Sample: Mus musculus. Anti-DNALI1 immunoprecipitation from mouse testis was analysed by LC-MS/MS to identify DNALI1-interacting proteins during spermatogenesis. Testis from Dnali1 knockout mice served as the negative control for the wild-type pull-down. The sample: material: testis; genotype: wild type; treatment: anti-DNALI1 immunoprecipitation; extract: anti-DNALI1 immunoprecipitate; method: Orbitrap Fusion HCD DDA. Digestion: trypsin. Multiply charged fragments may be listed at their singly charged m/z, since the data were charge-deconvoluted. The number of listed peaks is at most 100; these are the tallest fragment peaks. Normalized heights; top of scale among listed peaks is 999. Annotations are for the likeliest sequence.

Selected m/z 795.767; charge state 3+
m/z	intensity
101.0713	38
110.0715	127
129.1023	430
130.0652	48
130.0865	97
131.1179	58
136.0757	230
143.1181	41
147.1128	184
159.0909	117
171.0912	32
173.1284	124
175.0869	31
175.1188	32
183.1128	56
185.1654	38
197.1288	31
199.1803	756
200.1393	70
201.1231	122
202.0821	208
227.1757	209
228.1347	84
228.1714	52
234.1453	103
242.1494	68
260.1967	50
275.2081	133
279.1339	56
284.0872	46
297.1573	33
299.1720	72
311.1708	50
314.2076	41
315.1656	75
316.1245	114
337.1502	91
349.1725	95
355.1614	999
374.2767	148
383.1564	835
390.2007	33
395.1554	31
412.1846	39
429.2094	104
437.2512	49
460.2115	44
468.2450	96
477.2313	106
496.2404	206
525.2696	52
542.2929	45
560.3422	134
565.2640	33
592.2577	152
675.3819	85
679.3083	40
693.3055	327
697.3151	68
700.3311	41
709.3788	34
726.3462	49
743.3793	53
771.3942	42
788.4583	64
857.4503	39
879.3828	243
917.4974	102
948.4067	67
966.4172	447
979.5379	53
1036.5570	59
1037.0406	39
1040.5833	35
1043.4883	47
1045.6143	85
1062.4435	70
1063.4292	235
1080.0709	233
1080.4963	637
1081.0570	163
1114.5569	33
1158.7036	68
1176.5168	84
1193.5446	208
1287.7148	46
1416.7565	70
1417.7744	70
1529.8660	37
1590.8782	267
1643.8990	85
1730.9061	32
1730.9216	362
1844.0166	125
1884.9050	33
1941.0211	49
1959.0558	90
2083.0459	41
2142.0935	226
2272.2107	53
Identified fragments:
m/z 147.1128: y1
m/z 275.2081: y2
m/z 374.2767: y3
m/z 560.3422: y5
m/z 788.4583: y7
m/z 917.4974: y8
m/z 1287.7148: y11
m/z 1416.7565: y12
m/z 1529.8660: y13
m/z 1643.8990: y14
m/z 1730.9216: y15
m/z 1844.0166: y16
m/z 979.5379: y17^2
m/z 1036.5570: y18^2
m/z 1080.0709: y19^2
m/z 2272.2107: y20
m/z 227.1757: b2
m/z 314.2076: b3
m/z 542.2929: b5
m/z 129.1023: y1-18
m/z 130.0865: y1-17
m/z 857.4503: y15-17^2
m/z 1941.0211: y17-17
m/z 2142.0935: y19-17
m/z 525.2696: b5-17
m/z 199.1803: a2
m/z 297.1573: ISN-18 internal
m/z 315.1656: ISN internal
m/z 316.1245: SNN internal
m/z 429.2094: ISNN internal
Putative peptide: IISNNLSNIEELKEIDADVKK - high
Modified residues: none | Formula: C103H177N27O37 | Matched intensity: 33% | From protein: Pyruvate dehydrogenase E1 component subunit alpha, testis-specific form, mitochondrial (Pdha2, P35487) | Location: 325-345 | Measured neutral mass: 2384.279 Da | Order taken from the database: E11-K13, I15-D16, A17-D18